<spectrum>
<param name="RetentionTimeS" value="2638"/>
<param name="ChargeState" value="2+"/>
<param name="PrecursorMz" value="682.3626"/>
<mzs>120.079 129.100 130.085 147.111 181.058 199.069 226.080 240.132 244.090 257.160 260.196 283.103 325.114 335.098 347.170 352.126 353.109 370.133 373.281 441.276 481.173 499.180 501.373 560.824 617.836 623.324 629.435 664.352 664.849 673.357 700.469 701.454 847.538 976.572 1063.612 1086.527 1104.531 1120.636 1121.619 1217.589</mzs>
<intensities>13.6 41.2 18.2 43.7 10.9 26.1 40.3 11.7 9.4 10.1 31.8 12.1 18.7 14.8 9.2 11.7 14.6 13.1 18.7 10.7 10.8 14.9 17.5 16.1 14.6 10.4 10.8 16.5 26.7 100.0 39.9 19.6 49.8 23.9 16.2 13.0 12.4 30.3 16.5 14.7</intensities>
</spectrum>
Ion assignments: y1 +K (147.111), y2 +L (260.196), y3 +L (373.281), y4 +K (501.373), y5 +Q (629.435), y6 +A (700.469), y7 +F (847.538), y8 +E (976.572), y9 +S (1063.612), y10 +G (1120.636), y10 2+ (560.824), y11 2+ +N (617.836), b2 +EN (244.090), b10 (1104.531), y1-H2O (129.100), y1-NH3 (130.085), b2-H2O (226.080), b3-H2O (283.103), b4-H2O (370.133), b5-H2O (499.180), b10-H2O (1086.527), prec-H2O 2+ (673.357), int(QK) (257.160), int(FAQ) (347.170), immonium F (120.079)
Call: ENGSEFAQKLLK
Estimated confidence: 0.99
PTMs: none | Theoretical neutral mass: 1362.7143 Da | Intensity explained: 73% | Bonds covered: 11 of 11 | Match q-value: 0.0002 | Observed mass: 1362.711 Da | Order not fixed by the main ion series: none

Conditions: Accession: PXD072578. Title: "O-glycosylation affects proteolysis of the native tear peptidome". Organism(s): Homo sapiens. The sample: material: tear fluid; extract: endogenous peptides (10 kDa filtrate). Measurement was carried out with no protease digestion. The fragmentation method was HCD, and the measurements were made on Orbitrap Eclipse.